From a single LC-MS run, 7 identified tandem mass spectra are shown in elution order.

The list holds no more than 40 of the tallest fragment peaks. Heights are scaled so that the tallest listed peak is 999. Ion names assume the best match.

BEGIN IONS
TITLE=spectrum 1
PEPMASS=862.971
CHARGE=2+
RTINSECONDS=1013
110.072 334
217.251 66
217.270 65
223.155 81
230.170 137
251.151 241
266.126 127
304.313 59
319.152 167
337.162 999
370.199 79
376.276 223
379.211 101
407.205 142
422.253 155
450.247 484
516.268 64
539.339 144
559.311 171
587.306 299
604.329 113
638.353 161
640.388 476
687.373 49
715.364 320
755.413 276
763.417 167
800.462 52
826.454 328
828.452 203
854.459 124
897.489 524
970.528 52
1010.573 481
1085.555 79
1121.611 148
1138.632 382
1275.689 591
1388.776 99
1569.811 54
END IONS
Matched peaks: Imm-H (110.072), int HL-CO (223.155), intact tag (230.170), int HL (251.151), int QH (266.126), b3-H2O (319.152), b3 (337.162), y1 (376.276), int QHL (379.211), a4 (422.253), b4 (450.247), int QHLH (516.268), y2 (539.339), a5 (559.311), b5 (587.306), y9^2 (638.353), y3 (640.388), a6 (687.373), b6 (715.364), y4 (755.413), y11^2 (763.417), y5 (826.454), b7 (828.452), parent-NH3^2 (854.459), y6 (897.489), b9 (970.528), y7 (1010.573), b10 (1085.555), y8-NH3 (1121.611), y8 (1138.632), y9 (1275.689), y10 (1388.776)
Best match: AQHLHQLAADTYK(+229.16)
Assignment confidence: very high, 99%

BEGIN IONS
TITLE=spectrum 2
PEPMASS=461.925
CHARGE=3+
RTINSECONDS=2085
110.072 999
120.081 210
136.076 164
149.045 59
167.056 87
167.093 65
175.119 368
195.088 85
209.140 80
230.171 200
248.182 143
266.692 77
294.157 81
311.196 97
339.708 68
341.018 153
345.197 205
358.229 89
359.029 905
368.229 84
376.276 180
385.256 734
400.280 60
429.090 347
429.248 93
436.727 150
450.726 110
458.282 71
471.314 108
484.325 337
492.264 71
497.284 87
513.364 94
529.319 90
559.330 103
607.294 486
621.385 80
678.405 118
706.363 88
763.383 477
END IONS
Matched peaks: Imm-H (110.072), Imm-F (120.081), int GH-CO (167.093), y1 (175.119), int GH (195.088), intact tag (230.171), int VGH (294.157), y5^2 (311.196), y6^2 (339.708), b1 (345.197), y3-NH3 (368.229), y3 (385.256), b6^2 (450.726), y4 (484.325), b2 (492.264), b3 (607.294), y5 (621.385), y6 (678.405), b4 (706.363), b5 (763.383)
Best match: (+229.16)-N(+0.98)FDVGHVPIR
Assignment confidence: very high, 99%

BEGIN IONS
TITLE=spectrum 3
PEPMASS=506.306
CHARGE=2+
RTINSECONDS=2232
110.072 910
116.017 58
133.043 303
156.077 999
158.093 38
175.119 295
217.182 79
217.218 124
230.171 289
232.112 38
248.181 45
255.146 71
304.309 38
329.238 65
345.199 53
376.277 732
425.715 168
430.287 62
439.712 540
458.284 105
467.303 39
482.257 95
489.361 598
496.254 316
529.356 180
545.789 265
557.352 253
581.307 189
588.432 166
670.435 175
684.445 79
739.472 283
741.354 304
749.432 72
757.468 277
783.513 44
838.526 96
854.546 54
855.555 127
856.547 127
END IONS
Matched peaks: Imm-H (110.072), y1 (156.077), intact tag (230.171), y2 (255.146), b1 (345.199), a2 (430.287), b2 (458.284), a3 (529.356), b3 (557.352), b4 (670.435), b5 (757.468), b6-H2O (838.526), b6 (856.547)
Best match: (+229.16)-DLVLSVH
Assignment confidence: very high, 99%

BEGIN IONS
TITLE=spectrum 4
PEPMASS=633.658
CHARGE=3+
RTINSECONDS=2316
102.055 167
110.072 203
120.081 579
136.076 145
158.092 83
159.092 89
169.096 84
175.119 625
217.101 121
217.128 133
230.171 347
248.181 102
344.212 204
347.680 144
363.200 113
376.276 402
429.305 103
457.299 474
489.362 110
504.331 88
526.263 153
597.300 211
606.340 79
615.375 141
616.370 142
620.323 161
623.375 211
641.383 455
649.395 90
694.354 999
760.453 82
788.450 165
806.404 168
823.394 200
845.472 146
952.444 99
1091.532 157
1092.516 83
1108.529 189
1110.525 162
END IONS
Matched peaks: Imm-E (102.055), Imm-F (120.081), Imm-Y (136.076), y1-NH3 (158.092), int PA (169.096), y1 (175.119), intact tag (230.171), b1 (344.212), y6^2 (347.680), y3 (363.200), a2 (429.305), b2 (457.299), y4 (526.263), y5 (597.300), b4-H2O (623.375), b4 (641.383), y6 (694.354), a5 (760.453), b5 (788.450), y7 (823.394), b6 (845.472), y8 (952.444)
Best match: (+229.16)-NLPSFGTEEPAYSTR with an M+1 precursor
Assignment confidence: very high, 99%

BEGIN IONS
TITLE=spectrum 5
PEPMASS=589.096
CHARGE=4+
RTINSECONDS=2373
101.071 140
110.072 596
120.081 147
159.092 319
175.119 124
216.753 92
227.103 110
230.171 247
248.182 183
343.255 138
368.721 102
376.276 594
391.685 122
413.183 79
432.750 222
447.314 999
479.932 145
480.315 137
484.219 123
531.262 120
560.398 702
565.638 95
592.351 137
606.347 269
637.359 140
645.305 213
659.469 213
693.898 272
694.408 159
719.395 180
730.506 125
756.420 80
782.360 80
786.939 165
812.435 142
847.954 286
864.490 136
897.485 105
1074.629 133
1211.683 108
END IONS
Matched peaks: Imm-Q (101.071), Imm-H (110.072), Imm-W (159.092), int PE (227.103), intact tag (230.171), b1 (343.255), b4^2 (368.721), y1 (376.276), int PEW (413.183), b5^2 (432.750), y2 (447.314), b10^3 (479.932), b2 (480.315), int PEWA (484.219), y3 (560.398), b12^3 (565.638), b8^2 (606.347), y4 (659.469), b10^2 (719.395), y5 (730.506), b11^2 (812.435), b12^2 (847.954), b5 (864.490), b13^2 (897.485), b7 (1074.629), b8 (1211.683)
Best match: (+229.16)-LHQQQPLHPEWAVLAK(+229.16)
Assignment confidence: very high, 99%

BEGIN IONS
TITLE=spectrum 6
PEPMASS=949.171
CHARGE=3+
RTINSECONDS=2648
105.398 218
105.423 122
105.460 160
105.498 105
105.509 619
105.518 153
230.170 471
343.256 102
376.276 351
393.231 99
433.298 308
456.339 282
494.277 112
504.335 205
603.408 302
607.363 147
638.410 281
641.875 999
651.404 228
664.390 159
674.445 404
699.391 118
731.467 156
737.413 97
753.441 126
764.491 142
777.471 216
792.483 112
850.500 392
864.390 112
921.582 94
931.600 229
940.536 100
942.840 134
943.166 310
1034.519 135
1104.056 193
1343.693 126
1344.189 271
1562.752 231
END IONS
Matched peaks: intact tag (230.170), y1 (376.276), b1 (393.231), y3 (638.410), y7^2 (641.875), b4 (664.390), y8^2 (699.391), y4 (753.441), b5 (777.471), b6 (940.536), parent-H2O^3 (942.840), parent-NH3^3 (943.166), y13^2 (1034.519), b15^2 (1104.056), b11 (1562.752)
Best match: (+229.16)-YGTLIYTNYEN(+0.98)GK(+229.16)DDYVK(+229.16) with an M+1 precursor
Assignment confidence: high, 85%

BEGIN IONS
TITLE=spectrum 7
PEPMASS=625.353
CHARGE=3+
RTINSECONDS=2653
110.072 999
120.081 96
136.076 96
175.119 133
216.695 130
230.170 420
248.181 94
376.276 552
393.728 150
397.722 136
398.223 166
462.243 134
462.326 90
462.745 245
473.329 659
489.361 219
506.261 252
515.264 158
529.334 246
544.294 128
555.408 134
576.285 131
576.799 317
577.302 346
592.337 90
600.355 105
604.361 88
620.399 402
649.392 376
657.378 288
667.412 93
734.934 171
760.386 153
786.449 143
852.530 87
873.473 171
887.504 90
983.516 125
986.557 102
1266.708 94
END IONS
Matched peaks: Imm-H (110.072), intact tag (230.170), y1 (376.276), y4^2 (393.728), y2 (489.361), b3 (600.355), y3 (649.392), b4 (760.386), y4 (786.449), b5 (873.473), y5 (887.504), b6 (986.557)
Best match: (+229.16)-QLEC(+57.02)LLTHC(+57.02)IK(+229.16) with an M+1 precursor
Assignment confidence: very high, 99%

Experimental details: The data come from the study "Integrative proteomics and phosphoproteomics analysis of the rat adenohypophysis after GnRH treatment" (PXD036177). The sample comes from Rattus norvegicus. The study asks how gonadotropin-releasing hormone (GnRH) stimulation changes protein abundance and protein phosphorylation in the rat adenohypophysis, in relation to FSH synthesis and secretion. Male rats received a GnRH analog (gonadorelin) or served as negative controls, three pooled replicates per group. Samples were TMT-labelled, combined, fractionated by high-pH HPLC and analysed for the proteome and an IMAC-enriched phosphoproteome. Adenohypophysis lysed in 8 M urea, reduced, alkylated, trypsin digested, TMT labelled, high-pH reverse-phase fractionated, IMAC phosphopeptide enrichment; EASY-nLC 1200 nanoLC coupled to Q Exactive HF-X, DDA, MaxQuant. Recorded for this sample: material: adenohypophysis; multiplexed conditions: negative control and GnRH (gonadorelin) treated. For digestion, trypsin was used. The spectra were recorded with HCD fragmentation.